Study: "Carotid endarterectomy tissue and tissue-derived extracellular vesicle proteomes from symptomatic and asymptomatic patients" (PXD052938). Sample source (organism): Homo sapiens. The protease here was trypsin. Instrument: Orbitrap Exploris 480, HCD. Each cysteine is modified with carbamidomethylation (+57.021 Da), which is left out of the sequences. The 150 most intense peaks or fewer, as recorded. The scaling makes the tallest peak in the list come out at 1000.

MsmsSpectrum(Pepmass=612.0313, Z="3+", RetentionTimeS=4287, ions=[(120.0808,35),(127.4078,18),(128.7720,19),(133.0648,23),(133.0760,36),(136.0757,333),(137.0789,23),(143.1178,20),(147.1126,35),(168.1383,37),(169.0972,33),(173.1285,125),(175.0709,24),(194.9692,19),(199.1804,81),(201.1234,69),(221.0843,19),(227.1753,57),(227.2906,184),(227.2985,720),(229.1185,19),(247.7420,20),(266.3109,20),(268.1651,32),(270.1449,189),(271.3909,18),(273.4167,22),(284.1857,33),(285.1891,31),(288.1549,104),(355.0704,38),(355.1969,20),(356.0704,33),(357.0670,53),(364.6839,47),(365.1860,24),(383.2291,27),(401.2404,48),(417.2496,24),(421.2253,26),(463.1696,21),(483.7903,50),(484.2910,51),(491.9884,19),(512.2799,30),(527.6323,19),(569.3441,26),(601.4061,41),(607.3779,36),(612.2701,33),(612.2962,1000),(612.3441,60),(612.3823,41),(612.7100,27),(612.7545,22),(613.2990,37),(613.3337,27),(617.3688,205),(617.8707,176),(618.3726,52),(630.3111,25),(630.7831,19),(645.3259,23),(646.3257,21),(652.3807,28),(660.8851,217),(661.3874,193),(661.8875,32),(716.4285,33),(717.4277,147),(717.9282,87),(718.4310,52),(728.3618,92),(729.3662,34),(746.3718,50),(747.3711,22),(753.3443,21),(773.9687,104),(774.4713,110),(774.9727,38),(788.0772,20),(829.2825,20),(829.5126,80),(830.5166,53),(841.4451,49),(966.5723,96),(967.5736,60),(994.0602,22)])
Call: SSIILSPAVHLDLLSLR
Confidence: confident
Formula: C83H144N22O24; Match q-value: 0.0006; From protein: Macrosialin (CD68, P34810); Protein positions: 280-296; Taxon: Homo sapiens; Neutral mass: 1833.072 Da; Order taken from the database: P7-V9, L13-R17
Peak identities: [(175.07, "b2"), (268.17, "int. PAV"), (270.14, "b3-18"), (288.15, "b3"), (355.20, "int. SPAV"), (383.23, "b4-18"), (401.24, "b4"), (483.79, "y8^2"), (484.29, "y8^2 M+1"), (601.41, "y5"), (617.37, "y11^2"), (617.87, "y11^2 M+1"), (618.37, "y11^2 M+2"), (660.89, "y12^2"), (661.39, "y12^2 M+1"), (661.89, "y12^2 M+2"), (716.43, "y6"), (717.43, "y13^2"), (717.93, "y13^2 M+1"), (718.43, "y13^2 M+2"), (773.97, "y14^2"), (774.47, "y14^2 M+1"), (774.97, "y14^2 M+2"), (829.51, "y7"), (830.52, "y7 M+1"), (966.57, "y8"), (967.57, "y8 M+1")]